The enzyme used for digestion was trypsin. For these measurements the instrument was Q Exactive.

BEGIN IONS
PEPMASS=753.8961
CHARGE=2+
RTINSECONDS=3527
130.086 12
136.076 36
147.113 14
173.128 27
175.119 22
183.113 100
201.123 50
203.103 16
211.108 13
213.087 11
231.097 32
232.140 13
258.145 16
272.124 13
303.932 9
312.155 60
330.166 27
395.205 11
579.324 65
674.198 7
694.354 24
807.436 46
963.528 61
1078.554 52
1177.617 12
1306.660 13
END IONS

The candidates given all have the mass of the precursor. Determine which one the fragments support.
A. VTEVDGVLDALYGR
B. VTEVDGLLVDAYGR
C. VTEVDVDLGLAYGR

Choice A (VTEVDGVLDALYGR). The number of matched b and y ions is 12 for A, 9 for B and 10 for C.

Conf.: high
Assigned peaks:
136.076,immonium Y
173.128,a2
175.119,y1
183.113,b2-H2O
201.123,b2
203.103,int(TE-CO)
213.087,int(TE-H2O)
231.097,int(TE)
232.140,y2
272.124,int(VDG)
312.155,b3-H2O
330.166,b3
395.205,y3
579.324,y5
694.354,y6
807.436,y7
963.528,y9
1078.554,y10
1177.617,y11
1306.660,y12